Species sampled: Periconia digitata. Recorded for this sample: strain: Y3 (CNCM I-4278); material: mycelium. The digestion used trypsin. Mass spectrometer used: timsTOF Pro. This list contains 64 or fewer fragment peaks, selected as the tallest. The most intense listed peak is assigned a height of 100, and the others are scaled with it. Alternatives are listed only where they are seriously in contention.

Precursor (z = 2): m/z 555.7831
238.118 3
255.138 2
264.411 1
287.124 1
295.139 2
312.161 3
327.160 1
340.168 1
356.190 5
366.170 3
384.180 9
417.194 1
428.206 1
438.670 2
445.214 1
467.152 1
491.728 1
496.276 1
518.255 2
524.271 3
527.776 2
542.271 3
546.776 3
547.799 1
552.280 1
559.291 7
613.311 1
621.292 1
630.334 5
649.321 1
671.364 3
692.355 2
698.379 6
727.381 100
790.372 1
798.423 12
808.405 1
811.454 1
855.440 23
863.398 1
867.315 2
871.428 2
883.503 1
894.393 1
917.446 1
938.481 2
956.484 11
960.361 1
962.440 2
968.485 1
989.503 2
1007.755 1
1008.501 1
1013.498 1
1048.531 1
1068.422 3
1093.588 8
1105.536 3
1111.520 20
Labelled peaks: 559.29 (y4), 630.33 (y5), 727.38 (y6), 798.42 (y7), 855.44 (y8), 956.48 (y9), 384.18 (b5), 552.28 (b7), 649.32 (b8), 445.21 (y3-NH3), 542.27 (y4-NH3), 613.31 (y5-NH3), 938.48 (y9-H2O), 238.12 (b3-H2O), 295.14 (b4-H2O), 366.17 (b5-H2O), 356.19 (a5), 546.78 (precursor-H2O++)
Putative peptide: GPTGAPAPWTR
Probability correct: 99%
Modifications: none; Chemical formula: C50H75N15O14; Error: -9.1 ppm; Matched intensity: 67%; Bonds covered: 7 of 10; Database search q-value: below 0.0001